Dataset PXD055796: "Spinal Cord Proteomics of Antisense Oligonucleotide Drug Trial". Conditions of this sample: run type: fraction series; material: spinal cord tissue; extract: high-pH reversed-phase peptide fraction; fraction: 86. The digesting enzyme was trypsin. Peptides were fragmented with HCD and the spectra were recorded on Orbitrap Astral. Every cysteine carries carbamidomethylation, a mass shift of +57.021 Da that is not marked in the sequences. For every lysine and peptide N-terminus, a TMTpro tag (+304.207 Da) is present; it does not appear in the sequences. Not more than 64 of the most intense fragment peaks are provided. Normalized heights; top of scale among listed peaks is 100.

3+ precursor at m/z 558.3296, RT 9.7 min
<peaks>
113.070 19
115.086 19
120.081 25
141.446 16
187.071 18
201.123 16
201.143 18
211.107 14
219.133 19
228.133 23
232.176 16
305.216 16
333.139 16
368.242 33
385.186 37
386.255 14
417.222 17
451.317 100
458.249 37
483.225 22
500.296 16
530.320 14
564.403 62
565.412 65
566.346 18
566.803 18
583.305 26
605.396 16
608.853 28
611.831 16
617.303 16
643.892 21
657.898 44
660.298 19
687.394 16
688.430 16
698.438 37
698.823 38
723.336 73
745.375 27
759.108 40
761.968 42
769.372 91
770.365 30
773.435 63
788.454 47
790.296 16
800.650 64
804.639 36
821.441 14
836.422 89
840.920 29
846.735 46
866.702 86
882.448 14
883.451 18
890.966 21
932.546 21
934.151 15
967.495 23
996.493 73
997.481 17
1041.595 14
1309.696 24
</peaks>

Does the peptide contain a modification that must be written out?
Negative.

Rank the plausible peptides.
- YDADINLLK (99%)

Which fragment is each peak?
305.216 is intact tag, 451.317 is y1, 564.403 is y2, 583.305 is b2, 769.372 is b4, 882.448 is b5, 996.493 is b6

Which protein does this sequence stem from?
Centrosomal protein of 112 kDa (CEP112, Q8N8E3), residues 484 to 492.